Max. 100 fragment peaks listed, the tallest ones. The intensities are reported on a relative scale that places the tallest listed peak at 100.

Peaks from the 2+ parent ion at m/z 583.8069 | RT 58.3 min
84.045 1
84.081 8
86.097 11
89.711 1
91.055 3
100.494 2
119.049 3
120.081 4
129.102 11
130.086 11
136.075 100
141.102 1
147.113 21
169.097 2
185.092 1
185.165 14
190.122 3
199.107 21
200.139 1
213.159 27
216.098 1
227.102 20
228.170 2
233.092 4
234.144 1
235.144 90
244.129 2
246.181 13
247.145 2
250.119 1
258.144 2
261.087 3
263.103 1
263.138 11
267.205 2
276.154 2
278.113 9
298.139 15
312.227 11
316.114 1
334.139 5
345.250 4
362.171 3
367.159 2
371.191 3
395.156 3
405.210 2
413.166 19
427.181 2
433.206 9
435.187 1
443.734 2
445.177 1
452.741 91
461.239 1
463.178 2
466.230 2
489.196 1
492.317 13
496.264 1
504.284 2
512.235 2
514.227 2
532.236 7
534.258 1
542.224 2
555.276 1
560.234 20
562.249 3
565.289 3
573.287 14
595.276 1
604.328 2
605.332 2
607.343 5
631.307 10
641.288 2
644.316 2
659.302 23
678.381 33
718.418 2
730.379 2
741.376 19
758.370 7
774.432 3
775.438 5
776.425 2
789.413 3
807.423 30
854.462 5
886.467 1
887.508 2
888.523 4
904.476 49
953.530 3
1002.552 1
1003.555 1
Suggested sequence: YVPEADFVVK
Certainty: 99%
Modified residues: none
Formula: C56H83N11O16
Matched intensity: 73%
Cleavages seen: 8 of 9
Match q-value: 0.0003
Source protein: Electron transfer flavoprotein, alpha subunit (etfA, D8DYC6)
Position in protein: 195-204
Protein's organism: Segatella baroniae
Order taken from the database: Y1-V2
Fragment matches: imm(Y) (136.08) | y_8(2+) (452.74) | a_2 (235.14) | y_8 (904.48) | y_6 (678.38) | y_7 (807.42) | internal-PEADFV (659.30) | y_1 (147.11) | internal-PE-28 (199.11) | internal-PE (227.10) | internal-PEADF (560.23) | internal-PEAD (413.17) | internal-PEA (298.14) | y_4 (492.32) | y_2 (246.18) | b_2 (263.14) | y_1-18 (129.10) | y_1-17 (130.09) | internal-ADFV (433.21) | imm(K-17) (84.08) | internal-ADF (334.14) | y_5 (607.34) | imm(F) (120.08) | y_3 (345.25) | internal-DFV (362.17) | y_7-18 (789.41) | y_8-18(2+) (443.73) | y_2-18 (228.17) | internal-EADF (463.18) | internal-FV (247.15) | internal-DF (263.10) | internal-DFVV (461.24) | y_8-18 (886.47) | internal-EAD (316.11) | imm(E-18) (84.05)
Probably co-isolated: VLVLPAPAEEK (2+, m/z 583.34): b_2 (213.16) | y_2 (276.15) | b_3 (312.23) | y_5 (573.29) | y_7 (741.38) | y_8 (854.46) | y_9 (953.53)

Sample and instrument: The sample comes from Segatella baroniae B14. Conditions of this sample: strain: B14; material: cells; medium: M2-B. The digestion used trypsin. The peptide ions were fragmented by HCD; the mass spectrometer was Q Exactive HF.